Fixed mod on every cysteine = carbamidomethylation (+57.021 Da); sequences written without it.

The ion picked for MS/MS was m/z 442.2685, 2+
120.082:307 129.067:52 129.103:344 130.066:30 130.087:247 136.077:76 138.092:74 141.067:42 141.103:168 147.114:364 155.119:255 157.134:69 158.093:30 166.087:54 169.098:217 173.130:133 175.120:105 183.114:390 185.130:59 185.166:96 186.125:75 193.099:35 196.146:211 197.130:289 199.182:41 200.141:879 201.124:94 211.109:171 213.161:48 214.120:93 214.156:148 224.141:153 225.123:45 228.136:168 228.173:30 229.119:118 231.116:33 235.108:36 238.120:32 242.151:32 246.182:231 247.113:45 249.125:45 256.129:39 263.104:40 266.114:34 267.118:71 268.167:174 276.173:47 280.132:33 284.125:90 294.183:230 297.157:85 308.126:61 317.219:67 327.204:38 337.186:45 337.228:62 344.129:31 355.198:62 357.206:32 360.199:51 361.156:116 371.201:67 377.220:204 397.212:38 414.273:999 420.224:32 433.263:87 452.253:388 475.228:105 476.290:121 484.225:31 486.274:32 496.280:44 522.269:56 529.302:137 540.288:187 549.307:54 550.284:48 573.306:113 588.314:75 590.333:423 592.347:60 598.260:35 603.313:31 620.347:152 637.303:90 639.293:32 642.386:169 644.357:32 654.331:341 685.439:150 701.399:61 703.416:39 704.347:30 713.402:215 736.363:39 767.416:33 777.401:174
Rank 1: QLLDPAVK - almost certain, 99%
Elemental formula: C40H70N10O12; Monoisotopic mass: 882.5175 Da; Matched intensity: 32%; Bonds covered: 6 of 7; Neutral mass: 882.522 Da; Stretches of unproven order: Q1-L2
Fragment annotation: 129.103 = y1-H2O, 130.087 = y1-NH3, 147.114 = y1, 214.156 = a2, 224.141 = b2-H2O, 225.123 = b2-NH3, 228.173 = y2-H2O, 242.151 = b2, 246.182 = y2, 268.167 = internal PAV, 284.125 = internal DPA, 317.219 = y3, 337.228 = b3-H2O, 397.212 = internal LDPA, 414.273 = y4, 433.263 = precursor-H2O^2, 452.253 = b4-H2O, 529.302 = y5, 549.307 = b5-H2O, 550.284 = b5-NH3, 620.347 = b6-H2O, 642.386 = y6

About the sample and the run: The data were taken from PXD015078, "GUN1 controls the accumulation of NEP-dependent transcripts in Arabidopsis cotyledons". Biological source: Arabidopsis thaliana. For digestion, trypsin was used. Mass spectrometer: Q Exactive.